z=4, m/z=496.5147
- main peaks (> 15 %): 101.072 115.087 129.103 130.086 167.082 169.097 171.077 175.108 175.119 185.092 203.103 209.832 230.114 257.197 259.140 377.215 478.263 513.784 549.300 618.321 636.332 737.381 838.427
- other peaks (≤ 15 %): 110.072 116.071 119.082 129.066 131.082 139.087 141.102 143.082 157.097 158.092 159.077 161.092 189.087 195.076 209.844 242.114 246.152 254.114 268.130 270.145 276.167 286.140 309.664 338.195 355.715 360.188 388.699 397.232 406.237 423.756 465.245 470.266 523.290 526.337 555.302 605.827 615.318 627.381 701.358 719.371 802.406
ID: KKPATTTTQSTTTSATTTR 0.99
Formula: C80H143N25O33; Error: +0.8 ppm; Bond coverage: 11 of 18; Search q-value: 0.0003; Stretches of unproven order: P3-T5, T7-T11
Fragment ions:
y1 175.119
y2 276.167
y3 377.215
y4 478.263
y5 549.300
y6 636.332
y7 737.381
y8 838.427
b2 257.197
b2 2+ 129.103
b5 526.337
b6 627.381
y1-NH3 158.092
y2-NH3 259.140
y3-NH3 360.188
y6-H2O 618.321
y6-H2O 2+ 309.664
y7-H2O 719.371
b7-H2O 2+ 355.715
b8-H2O 2+ 406.237
b9-H2O 2+ 470.266
b10-H2O 2+ 513.784
b12-NH3 2+ 615.318
SA-CO internal 131.082
PA-CO internal 141.102
SA internal 159.077
ST-CO internal 161.092
PA internal 169.097
ST-H2O internal 171.077
TT-CO internal 175.108
TT-H2O internal 185.092
ST internal 189.087
TT internal 203.103
TQ internal 230.114
PAT internal 270.145
imm. Q 101.072

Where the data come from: The sample originates from Macrostomum lignano. Protease: trypsin. The spectra come from Q Exactive, and fragmentation was by HCD.